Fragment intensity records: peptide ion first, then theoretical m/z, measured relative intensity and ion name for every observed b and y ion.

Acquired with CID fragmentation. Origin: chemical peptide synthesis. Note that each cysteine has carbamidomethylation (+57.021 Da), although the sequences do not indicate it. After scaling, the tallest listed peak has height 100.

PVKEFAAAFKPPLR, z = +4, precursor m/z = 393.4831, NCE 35
961.514 : 12 b9,
899.546 : 1 y8,
828.509 : 1 y7,
814.446 : 11 b8,
757.472 : 1 y6,
743.409 : 5 b7,
737.432 : 1 y13^2+,
687.898 : 1 y12^2+,
672.372 : 6 b6,
642.361 : 1 b12^2+,
623.851 : 6 y11^2+,
610.404 : 2 y5,
601.334 : 5 b5,
593.835 : 1 b11^2+,
559.329 : 4 y10^2+,
545.308 : 10 b10^2+,
491.957 : 29 y13^3+,
485.795 : 13 y9^2+,
482.309 : 82 y4,
481.261 : 11 b9^2+,
466.271 : 1 b13^3+,
458.935 : 24 y12^3+,
454.266 : 5 b4,
450.277 : 51 y8^2+,
428.576 : 3 b12^3+,
416.236 : 1 y11^3+,
414.758 : 31 y7^2+,
407.727 : 7 b8^2+,
396.225 : 1 b11^3+,
385.256 : 40 y3,
379.240 : 10 y6^2+,
373.222 : 3 y10^3+,
372.208 : 9 b7^2+,
363.875 : 10 b10^3+,
336.689 : 18 b6^2+,
325.223 : 3 b3,
324.199 : 3 y9^3+,
305.705 : 5 y5^2+,
301.171 : 10 b5^2+,
300.520 : 5 y8^3+,
288.203 : 3 y2,
276.841 : 3 y7^3+,
253.162 : 1 y6^3+,
241.658 : 100 y4^2+,
227.637 : 1 b4^2+,
197.128 : 3 b2,
193.132 : 2 y3^2+,
175.119 : 5 y1

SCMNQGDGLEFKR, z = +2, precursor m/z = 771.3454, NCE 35
1367.572 : 3 b12,
1294.621 : 10 y11,
1239.477 : 3 b11,
1163.580 : 19 y10,
1092.408 : 6 b10,
1049.537 : 16 y9,
963.366 : 2 b9,
921.479 : 48 y8,
864.457 : 11 y7,
850.282 : 1 b8,
793.260 : 17 b7,
749.430 : 100 y6,
727.829 : 13 y12^2+,
692.409 : 4 y5,
684.290 : 1 b12^2+,
678.233 : 3 b6,
647.814 : 31 y11^2+,
621.212 : 10 b5,
582.294 : 9 y10^2+,
579.325 : 14 y4,
525.272 : 2 y9^2+,
493.153 : 6 b4,
461.243 : 1 y8^2+,
450.282 : 18 y3,
379.110 : 3 b3,
375.219 : 1 y6^2+,
303.214 : 3 y2,
248.070 : 7 b2

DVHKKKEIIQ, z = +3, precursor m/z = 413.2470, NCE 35
978.573 : 1 b8,
886.572 : 1 y7,
865.489 : 1 b7,
758.477 : 1 y6,
736.446 : 1 b6,
630.382 : 1 y5,
608.352 : 1 b5,
561.853 : 1 y9^2+,
546.332 : 100 b9^2+,
512.319 : 18 y8^2+,
502.287 : 16 y4,
489.790 : 12 b8^2+,
480.257 : 5 b4,
443.790 : 4 y7^2+,
433.248 : 2 b7^2+,
379.742 : 31 y6^2+,
373.245 : 4 y3,
368.727 : 7 b6^2+,
352.162 : 8 b3,
304.679 : 1 b5^2+,
260.160 : 2 y2,
215.103 : 3 b2,
147.076 : 17 y1